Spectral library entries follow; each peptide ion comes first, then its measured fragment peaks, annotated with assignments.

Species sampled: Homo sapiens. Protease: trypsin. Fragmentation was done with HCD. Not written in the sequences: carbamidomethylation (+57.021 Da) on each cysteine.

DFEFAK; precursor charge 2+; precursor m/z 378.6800
120.080/33 (F immonium)
122.081/2
129.102/22 (y1-H2O)
130.065/4
130.086/12 (y1-NH3)
143.117/2
147.112/21 (y1)
172.075/3
175.086/16
190.085/5
191.118/2
200.070/2
200.138/6 (y2-H2O)
201.122/5 (y2-NH3)
217.096/9
218.080/3
218.149/27 (y2)
231.112/2
235.107/100 (a2)
245.091/6 (b2-H2O)
249.122/9 (internal FE-CO)
259.107/2 (internal FE-H2O)
263.101/9 (b2)
270.143/3
277.117/9 (internal FE)
287.101/4
288.201/3
321.168/3 (y5^2)
329.192/2
357.108/3
361.163/6
365.217/29 (y3)
383.227/2
392.143/2 (b3)
454.279/3
476.248/31 (y4-H2O)
494.259/49 (y4)
539.329/6
587.352/3
641.328/4 (y5)
Certainty: very strong, 99%

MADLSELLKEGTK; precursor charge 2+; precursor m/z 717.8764
120.081/9
129.102/19 (y1-H2O)
130.069/10
130.086/4 (y1-NH3)
136.076/12
147.113/12 (y1)
175.090/32 (a2)
175.119/11
201.123/13 (internal LS)
203.085/26 (b2)
217.135/5
229.118/4 (internal DL)
305.182/13 (y3)
318.112/100 (b3)
330.166/11 (internal LSE)
403.202/16 (a4)
416.215/12 (y4-H2O)
419.238/10
431.197/8 (b4)
434.223/19 (y4)
502.782/11 (y9^2)
559.328/24 (y10^2)
562.321/31 (y5)
616.840/33 (y11^2)
652.361/23 (y12^2)
652.853/14
675.405/30 (y6)
708.873/10 (prec-H2O^2)
753.886/4
788.489/29 (y7)
810.434/11
902.992/8
917.534/23 (y8)
928.487/4
938.491/8
1004.562/73 (y9)
1117.651/19 (y10)
1232.674/24 (y11)
1233.660/16
1303.712/9 (y12)
Certainty: very strong, 99%

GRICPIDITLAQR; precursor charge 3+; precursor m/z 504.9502
101.072/9 (Q immonium)
110.072/30
120.081/18
129.103/12
136.076/33
147.113/7
157.134/8 (internal LA-CO)
175.119/27 (y1)
183.149/30
185.128/10 (internal LA)
187.144/28 (internal IT-CO)
201.124/25 (internal ID-CO)
215.139/10 (internal IT)
229.119/10 (internal ID)
230.129/11
244.126/9 (b4^2)
247.148/16
286.151/9 (y2-NH3)
292.652/21 (b5^2)
303.178/10 (y2)
322.186/27
326.171/12 (internal PID)
335.197/24
374.215/56 (y3)
396.236/10
406.708/8 (b7^2)
459.250/8 (a4)
487.245/73 (b4)
487.299/51 (y4)
588.347/91 (y5)
610.368/8
669.387/11 (a6)
697.382/13 (b6)
701.324/9
701.431/29 (y6)
812.409/100 (b7)
816.458/68 (y7)
885.447/7
925.493/8 (b8)
1008.530/9 (b9-H2O)
Certainty: very strong, 99%

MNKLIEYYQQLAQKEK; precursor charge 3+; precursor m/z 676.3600
129.103/27 (y1-H2O)
136.076/19 (Y immonium)
147.113/12 (y1)
187.144/11
199.181/6 (internal LI-CO)
215.139/7 (internal IE-CO)
227.176/14 (internal LI)
243.132/9 (internal IE)
246.091/18 (b2)
313.025/17
374.186/12 (b3)
469.261/7 (b4-H2O)
487.273/21 (b4)
594.667/17 (y14^3)
603.346/21 (y5)
632.682/21 (y15^3)
649.841/12 (y10^2)
657.335/7
664.678/17
667.340/12
670.355/17 (prec-H2O^3)
670.685/63 (prec-NH3^3)
693.363/6
714.362/34 (y11^2)
716.430/14 (y6)
770.906/57 (y12^2)
806.436/6
827.448/100 (y13^2)
835.423/13
844.482/15 (y7)
891.498/65 (y14^2)
893.460/7
903.427/13
904.436/15
905.427/12
940.993/6 (b15^2)
948.510/28 (y15^2)
954.006/6
954.504/10
1135.589/11
Certainty: very strong, 99%

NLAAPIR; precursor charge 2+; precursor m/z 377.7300
129.102/4
136.076/2
141.102/2
143.082/4 (internal AA)
145.097/1
147.113/2
155.081/5
155.118/5
175.119/7 (y1)
183.113/9
185.129/2 (internal LA)
193.132/1
199.181/11
200.104/4
200.140/69 (a2)
201.124/4
212.104/3
227.175/3
228.135/22 (b2)
240.135/1 (internal AAP)
299.171/8 (b3)
314.171/4
325.704/5
339.702/4
360.706/12
368.229/4 (y3-NH3)
369.221/6 (prec-NH3^2)
385.256/14 (y3)
445.736/4
446.227/3
454.225/2
454.741/28
456.294/28 (y4)
511.280/4
527.331/100 (y5)
583.167/4
640.414/3 (y6)
650.398/13
697.382/2
762.368/2
Certainty: strong, 90%